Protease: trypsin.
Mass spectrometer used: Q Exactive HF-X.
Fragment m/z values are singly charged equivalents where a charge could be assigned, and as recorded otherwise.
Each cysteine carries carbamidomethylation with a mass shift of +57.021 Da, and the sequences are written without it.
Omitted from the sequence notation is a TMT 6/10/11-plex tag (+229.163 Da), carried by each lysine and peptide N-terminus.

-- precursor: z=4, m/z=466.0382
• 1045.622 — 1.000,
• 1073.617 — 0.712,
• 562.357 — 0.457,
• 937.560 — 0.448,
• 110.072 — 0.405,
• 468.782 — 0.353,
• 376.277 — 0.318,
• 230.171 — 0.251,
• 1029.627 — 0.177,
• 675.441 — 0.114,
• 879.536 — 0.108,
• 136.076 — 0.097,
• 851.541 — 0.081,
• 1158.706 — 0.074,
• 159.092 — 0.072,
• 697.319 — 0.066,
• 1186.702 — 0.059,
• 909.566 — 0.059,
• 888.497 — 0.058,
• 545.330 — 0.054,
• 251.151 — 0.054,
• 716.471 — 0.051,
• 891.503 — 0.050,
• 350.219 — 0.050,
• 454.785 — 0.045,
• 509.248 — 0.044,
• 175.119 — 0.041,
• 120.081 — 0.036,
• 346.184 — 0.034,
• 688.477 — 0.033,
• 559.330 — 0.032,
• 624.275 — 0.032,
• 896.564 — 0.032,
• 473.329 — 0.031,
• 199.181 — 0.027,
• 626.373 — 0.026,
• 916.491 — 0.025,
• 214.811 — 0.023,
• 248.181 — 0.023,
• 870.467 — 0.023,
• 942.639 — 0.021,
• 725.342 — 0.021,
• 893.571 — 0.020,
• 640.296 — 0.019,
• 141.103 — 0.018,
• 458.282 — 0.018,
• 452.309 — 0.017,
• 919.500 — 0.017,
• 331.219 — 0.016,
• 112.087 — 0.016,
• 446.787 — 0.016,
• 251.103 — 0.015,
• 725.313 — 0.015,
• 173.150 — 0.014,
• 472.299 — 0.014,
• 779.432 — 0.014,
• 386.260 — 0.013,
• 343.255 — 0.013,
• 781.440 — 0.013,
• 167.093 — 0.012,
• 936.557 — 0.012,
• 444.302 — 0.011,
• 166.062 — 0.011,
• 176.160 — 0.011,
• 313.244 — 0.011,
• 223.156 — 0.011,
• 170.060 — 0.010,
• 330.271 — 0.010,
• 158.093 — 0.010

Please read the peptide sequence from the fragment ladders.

Precursor m/z 466.0382 at 4+ works out to 1860.124 Da neutral mass.

Series: y; read from: C-terminus; start: water plus a proton (19.018):
y1 376.277: +357.259 = K(+229.16)
y2 562.357: +186.080 = W
y3 675.441: +113.084 = L/I
How far from the last y ion to MH+? 1185.69 = an unread stretch

In the b series, reading runs from the N-terminus and begins at a proton (1.007):
b2 716.471: +715.464 = tentatively E + K(+229.16), after taking off the terminal +229.16, order unknown
b3 879.536: +163.065 = Y
b4 936.557: +57.021 = G
b5 1073.617: +137.060 = H
b6 1186.702: +113.085 = L/I
Going from the last b ion to the whole peptide (MH+ minus water): 656.42 = an unread stretch

From these steps alone: <gap 715.464>YGHLLWK. Any L could be I.

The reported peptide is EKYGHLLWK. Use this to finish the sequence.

715.464 Da is [TMT6plex]-EK[TMT6plex], whose residues add up to 715.463.
Total: 1860.123 Da calculated, 1860.124 Da from the precursor.

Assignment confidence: near certain
Ion assignments:
376.277 y1+
562.357 y2+
675.441 y3+
716.471 b2+
879.536 b3+
936.557 b4+
468.782 b4++
1073.617 b5+
1186.702 b6+
545.330 y2-NH3+
454.785 y5-NH3++
331.219 a1+
688.477 a2+
851.541 a3+
1045.622 a5+
1158.706 a6+
223.156 HL-CO internal
251.151 HL internal
110.072 immonium H
136.076 immonium Y
159.092 immonium W
230.171 tag ion